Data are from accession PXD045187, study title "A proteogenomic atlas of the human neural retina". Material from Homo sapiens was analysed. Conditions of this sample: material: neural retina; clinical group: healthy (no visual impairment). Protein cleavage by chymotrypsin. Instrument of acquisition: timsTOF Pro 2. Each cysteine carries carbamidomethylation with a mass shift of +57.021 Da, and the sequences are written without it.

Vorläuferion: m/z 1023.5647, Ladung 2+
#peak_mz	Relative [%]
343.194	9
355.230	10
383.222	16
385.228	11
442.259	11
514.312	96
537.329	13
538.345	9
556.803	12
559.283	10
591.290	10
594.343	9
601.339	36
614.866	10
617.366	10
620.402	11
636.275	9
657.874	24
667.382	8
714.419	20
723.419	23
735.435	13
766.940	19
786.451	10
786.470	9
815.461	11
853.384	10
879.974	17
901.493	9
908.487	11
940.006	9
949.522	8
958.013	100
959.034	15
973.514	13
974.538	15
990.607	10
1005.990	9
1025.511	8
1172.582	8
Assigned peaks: 514.312: y(5), 537.329: b(11)(2+), 601.339: y(6), 620.402: b(6), 657.874: b(14)-H2O(2+), 714.419: y(7), 723.419: b(15)(2+), 735.435: b(7), 766.940: b(16)(2+), 815.461: b(17)(2+), 879.974: b(18)(2+), 908.487: b(19)(2+), 949.522: b(20)-NH3(2+), 958.013: b(20)(2+), 973.514: y(10), 974.538: b(10)
Suggested sequence: RLPPGVDPAAVTSALSPEGVL - 99%
Molecular formula: C91H152N24O29; Share of listed intensity explained: 64%; Bonds covered: 11 of 20; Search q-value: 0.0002; Protein: Heat shock protein beta-6 (HSPB6, O14558); Residues: 122-142; Species: Homo sapiens; Measured neutral mass: 2045.115 Da